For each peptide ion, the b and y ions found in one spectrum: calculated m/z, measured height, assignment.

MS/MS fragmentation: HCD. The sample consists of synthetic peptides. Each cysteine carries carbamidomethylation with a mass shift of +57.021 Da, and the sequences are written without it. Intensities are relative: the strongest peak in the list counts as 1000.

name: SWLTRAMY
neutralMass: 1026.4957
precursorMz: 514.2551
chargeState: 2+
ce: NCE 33
mz_array: [182.081, 274.119, 313.122, 321.157, 322.679, 387.203, 540.260, 641.308, 644.352, 715.389, 754.392, 846.429, 940.471]
intensity_array: [120, 330, 10, 10, 10, 10, 50, 340, 40, 70, 1000, 50, 10]
assignment: ["y1", "b2", "y2", "y5 2+", "b5 2+", "b3", "y4", "y5", "b5", "b6", "y6", "b7", "y7"]

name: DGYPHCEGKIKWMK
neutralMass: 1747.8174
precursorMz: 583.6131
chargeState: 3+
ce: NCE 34
mz_array: [147.113, 173.056, 278.153, 336.119, 353.209, 445.768, 464.233, 510.289, 590.304, 592.328, 643.303, 658.834, 705.412, 707.360, 859.304, 890.528, 1019.571, 1179.601]
intensity_array: [700, 160, 270, 90, 40, 90, 290, 50, 210, 190, 70, 650, 80, 1000, 20, 70, 60, 170]
assignment: ["y1", "b2", "y2", "b3", "y5 2+", "y7 2+", "y3", "y8 2+", "y9 2+", "y4", "b11 2+", "y10 2+", "y5", "y11 2+", "b7", "y7", "y8", "y9"]

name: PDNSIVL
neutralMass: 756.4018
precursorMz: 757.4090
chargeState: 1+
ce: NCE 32
mz_array: [213.087, 231.170, 327.130, 414.162, 527.246, 626.314]
intensity_array: [280, 20, 750, 1000, 370, 160]
assignment: ["b2", "y2", "b3", "b4", "b5", "b6"]

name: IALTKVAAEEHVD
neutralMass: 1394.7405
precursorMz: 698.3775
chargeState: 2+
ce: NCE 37
mz_array: [134.045, 185.128, 233.113, 298.213, 370.172, 399.260, 499.215, 527.355, 582.325, 626.424, 697.461, 699.294, 770.332, 869.400, 897.540, 997.495, 1026.583, 1098.543, 1211.627]
intensity_array: [20, 1000, 100, 200, 450, 160, 120, 60, 120, 140, 70, 160, 330, 260, 70, 140, 170, 120, 40]
assignment: ["y1", "b2", "y2", "b3", "y3", "b4", "y4", "b5", "b11 2+", "b6", "b7", "y6", "y7", "y8", "b9", "y9", "b10", "y10", "y11"]

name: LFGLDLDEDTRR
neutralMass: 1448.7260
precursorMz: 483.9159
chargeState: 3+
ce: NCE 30
mz_array: [175.119, 216.638, 261.160, 318.181, 338.672, 432.268, 452.728, 510.241, 547.295, 566.783, 595.294, 668.828, 676.337]
intensity_array: [40, 20, 50, 30, 80, 30, 140, 80, 10, 60, 1000, 420, 20]
assignment: ["y1", "y3 2+", "b2", "b3", "y5 2+", "y3", "y7 2+", "y8 2+", "y4", "y9 2+", "y10 2+", "y11 2+", "y5"]

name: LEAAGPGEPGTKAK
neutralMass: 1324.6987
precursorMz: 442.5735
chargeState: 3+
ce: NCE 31
mz_array: [147.113, 218.150, 243.134, 301.187, 314.171, 346.245, 442.230, 442.745, 447.293, 471.256, 504.314, 506.775, 542.293, 596.304, 601.367, 606.815, 725.346, 730.409, 787.431, 884.484, 941.505, 1012.542]
intensity_array: [50, 60, 380, 440, 110, 40, 160, 460, 40, 390, 150, 140, 180, 50, 1000, 50, 10, 30, 120, 80, 70, 20]
assignment: ["y1", "y2", "b2", "y6 2+", "b3", "y3", "b5", "y9 2+", "y4", "y10 2+", "y5", "y11 2+", "y12 2+", "b7", "y6", "y13 2+", "b8", "y7", "y8", "y9", "y10", "y11"]

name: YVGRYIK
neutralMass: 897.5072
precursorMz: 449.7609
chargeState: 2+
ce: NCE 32
mz_array: [147.113, 260.197, 263.139, 318.695, 368.229, 423.260, 476.262, 636.383, 639.325, 735.451, 752.409]
intensity_array: [140, 20, 80, 10, 90, 20, 90, 1000, 120, 450, 120]
assignment: ["y1", "y2", "b2", "y5 2+", "y6 2+", "y3", "b4", "y5", "b5", "y6", "b6"]

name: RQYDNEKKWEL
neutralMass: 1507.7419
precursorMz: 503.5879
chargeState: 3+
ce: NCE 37
mz_array: [132.102, 261.145, 282.132, 285.167, 352.211, 448.230, 467.723, 473.753, 531.770, 563.257, 575.319, 624.810, 677.300, 689.331, 703.414, 806.343, 832.456, 934.438, 1062.533]
intensity_array: [460, 20, 20, 390, 20, 280, 20, 30, 130, 1000, 130, 190, 430, 130, 140, 420, 40, 330, 70]
assignment: ["y1", "y2", "b4 2+", "b2", "y5 2+", "b3", "b7 2+", "y7 2+", "b8 2+", "b4", "y4", "b9 2+", "b5", "b10 2+", "y5", "b6", "y6", "b7", "b8"]

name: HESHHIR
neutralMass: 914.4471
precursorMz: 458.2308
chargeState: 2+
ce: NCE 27
mz_array: [175.119, 267.109, 281.664, 288.203, 314.633, 325.180, 354.141, 389.701, 425.262, 491.200, 562.321, 628.259, 649.353, 741.343, 778.395]
intensity_array: [190, 560, 30, 70, 30, 20, 60, 150, 130, 50, 140, 80, 1000, 100, 610]
assignment: ["y1", "b2", "y4 2+", "y2", "b5 2+", "y5 2+", "b3", "y6 2+", "y3", "b4", "y4", "b5", "y5", "b6", "y6"]